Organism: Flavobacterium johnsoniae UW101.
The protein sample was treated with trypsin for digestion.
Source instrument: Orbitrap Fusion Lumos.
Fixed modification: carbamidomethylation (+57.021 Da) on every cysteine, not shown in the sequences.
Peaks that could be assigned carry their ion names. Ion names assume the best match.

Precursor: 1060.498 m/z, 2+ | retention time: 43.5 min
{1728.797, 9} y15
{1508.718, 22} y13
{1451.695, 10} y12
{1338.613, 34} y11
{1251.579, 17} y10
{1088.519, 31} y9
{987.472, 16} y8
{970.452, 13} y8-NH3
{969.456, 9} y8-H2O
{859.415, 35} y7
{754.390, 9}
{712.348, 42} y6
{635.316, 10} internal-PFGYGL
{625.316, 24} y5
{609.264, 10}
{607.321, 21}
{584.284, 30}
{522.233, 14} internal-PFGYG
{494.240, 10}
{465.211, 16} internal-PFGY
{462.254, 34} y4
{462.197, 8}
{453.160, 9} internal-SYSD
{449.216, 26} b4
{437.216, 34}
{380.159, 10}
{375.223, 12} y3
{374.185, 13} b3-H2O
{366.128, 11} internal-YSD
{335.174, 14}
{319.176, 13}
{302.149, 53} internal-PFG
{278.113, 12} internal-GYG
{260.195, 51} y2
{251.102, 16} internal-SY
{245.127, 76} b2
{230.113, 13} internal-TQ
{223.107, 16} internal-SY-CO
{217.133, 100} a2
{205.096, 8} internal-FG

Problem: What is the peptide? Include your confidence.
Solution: FPFGYGLSYTQFSYSDLK
Conf.: 99%
Not ruled out: none in contention